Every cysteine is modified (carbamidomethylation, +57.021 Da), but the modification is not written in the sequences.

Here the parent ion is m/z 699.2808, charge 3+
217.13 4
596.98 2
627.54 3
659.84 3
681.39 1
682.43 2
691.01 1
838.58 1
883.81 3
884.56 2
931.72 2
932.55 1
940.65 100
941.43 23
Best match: CECREGAAGPKCDDCLPT
Probability correct: 60%
Other contenders: none close
Neutral mass: 2094.821 Da
Marked peaks: 940.65 b16++, 217.13 y2, 627.54 b16+++, 659.84 b17+++, 883.81 b15++, 596.98 y16-H2O+++

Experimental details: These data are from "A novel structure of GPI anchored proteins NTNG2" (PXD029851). The sample derives from Homo sapiens. The sample: strain: Expi293F; material: purified protein from PI-PLC-released cell supernatant; genotype: transient expression of HA-NTNG2; extract: HA affinity purification, in-gel chymotrypsin digest. The proteins underwent chymotrypsin digestion. Acquired on LTQ Orbitrap Velos. Fragment m/z values are accurate only to about 0.5.